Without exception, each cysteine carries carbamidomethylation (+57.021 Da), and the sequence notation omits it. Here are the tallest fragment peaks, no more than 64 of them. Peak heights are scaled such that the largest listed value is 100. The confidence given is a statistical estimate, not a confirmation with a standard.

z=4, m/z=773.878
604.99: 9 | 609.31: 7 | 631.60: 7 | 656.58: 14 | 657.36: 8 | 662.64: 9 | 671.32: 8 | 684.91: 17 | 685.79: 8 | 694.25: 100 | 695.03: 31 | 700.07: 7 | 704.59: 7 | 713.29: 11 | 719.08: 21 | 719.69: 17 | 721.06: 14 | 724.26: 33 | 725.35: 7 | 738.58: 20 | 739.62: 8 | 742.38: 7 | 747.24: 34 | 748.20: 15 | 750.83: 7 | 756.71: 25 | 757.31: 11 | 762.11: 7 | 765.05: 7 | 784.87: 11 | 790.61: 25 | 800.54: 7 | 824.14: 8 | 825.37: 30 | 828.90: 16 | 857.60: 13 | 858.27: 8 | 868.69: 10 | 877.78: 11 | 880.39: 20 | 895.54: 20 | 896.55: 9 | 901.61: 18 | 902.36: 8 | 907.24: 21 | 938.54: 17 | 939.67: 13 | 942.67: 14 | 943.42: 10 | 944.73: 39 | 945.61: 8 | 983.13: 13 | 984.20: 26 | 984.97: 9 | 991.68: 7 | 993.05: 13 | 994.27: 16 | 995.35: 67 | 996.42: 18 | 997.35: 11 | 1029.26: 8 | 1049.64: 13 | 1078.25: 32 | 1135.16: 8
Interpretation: YDKEQHLWVAVDDNVATIGITDFAQ(deam)DK
Estimated probability: 0.90
Mods: deamidation on Q25 | Elemental formula: C138H206N34O47 | Share of listed intensity explained: 33% | Cleavages seen: 11 of 26 | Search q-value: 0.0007 | From protein: Glycine cleavage system H protein (gcvH, A0AAC9QSN4) | Protein positions: 9-35 | Taxon: Eubacterium limosum
Peak assignments: 609.31 [y5] | 724.26 [y6] | 825.37 [y7] | 995.35 [y9] | 747.24 [y14^2] | 800.54 [b13^2] | 857.60 [b14^2] | 907.24 [b15^2] | 942.67 [b16^2] | 993.05 [b17^2] | 1049.64 [b18^2] | 1078.25 [b19^2] | 944.73 [b25^3] | 725.35 [y6 13C] | 996.42 [y9 13C]

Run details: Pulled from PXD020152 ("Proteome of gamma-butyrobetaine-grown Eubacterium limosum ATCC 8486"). The sample is from Eubacterium limosum. Proteome of Eubacterium limosum grown on gamma-butyrobetaine to identify enzymes for its demethylation. Four biological replicate cultures were analyzed; comparison to lactate-grown cells comes from earlier datasets. Experimental condition: strain: ATCC 8486; genome: CP019962.1; material: cells; treatment: gamma-butyrobetaine as growth substrate; dose: 50 mM; medium: defined anaerobic low salt medium. Protein cleavage by trypsin. Acquisition was done on Orbitrap Fusion. Fragment masses are of low resolution, good to about 0.5 m/z.